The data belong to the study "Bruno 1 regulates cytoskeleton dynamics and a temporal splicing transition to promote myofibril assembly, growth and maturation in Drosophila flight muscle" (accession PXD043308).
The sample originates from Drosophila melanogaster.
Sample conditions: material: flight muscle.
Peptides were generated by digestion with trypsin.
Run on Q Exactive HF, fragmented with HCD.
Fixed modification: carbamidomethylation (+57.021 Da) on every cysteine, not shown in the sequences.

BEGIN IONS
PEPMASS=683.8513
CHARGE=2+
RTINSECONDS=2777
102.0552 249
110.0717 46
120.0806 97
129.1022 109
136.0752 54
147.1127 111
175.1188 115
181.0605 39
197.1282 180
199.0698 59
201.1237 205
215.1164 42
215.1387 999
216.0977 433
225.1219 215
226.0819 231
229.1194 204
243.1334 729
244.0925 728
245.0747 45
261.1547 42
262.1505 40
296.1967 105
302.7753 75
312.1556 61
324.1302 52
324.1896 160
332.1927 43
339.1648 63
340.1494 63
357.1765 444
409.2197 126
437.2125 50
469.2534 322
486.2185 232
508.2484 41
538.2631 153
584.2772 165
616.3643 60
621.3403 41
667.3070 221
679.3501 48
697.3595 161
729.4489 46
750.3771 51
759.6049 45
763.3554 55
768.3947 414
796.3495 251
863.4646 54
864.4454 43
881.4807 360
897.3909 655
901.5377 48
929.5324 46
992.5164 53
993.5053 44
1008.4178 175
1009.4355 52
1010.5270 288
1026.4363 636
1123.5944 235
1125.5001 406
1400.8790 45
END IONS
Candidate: NELEIALDHANK (99%)
Molecular formula: C58H95N17O21 | Matched intensity: 62% | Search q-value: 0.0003 | Peptide ends: one end was not made by the enzyme | Stretches of unproven order: N1-E2
Fragment ions:
ion	m/z
y1	147.1127
y2	261.1547
y3	332.1927
y4	469.2534
y5	584.2772
y6	697.3595
y7	768.3947
y8	881.4807
y9	1010.5270
b2	244.0925
b3	357.1765
b4	486.2185
y1-H2O	129.1022
y6-H2O	679.3501
y8-H2O	863.4646
y8-NH3	864.4454
y9-H2O	992.5164
y9-NH3	993.5053
b2-H2O	226.0819
b3-H2O	339.1648
b3-NH3	340.1494
a2	216.0977
int LD-CO	201.1237
int EL-CO	215.1387
int EL-H2O	225.1219
int LD	229.1194
int EL	243.1334
int DHA	324.1302
int ALDH	437.2125
immonium E	102.0552
immonium H	110.0717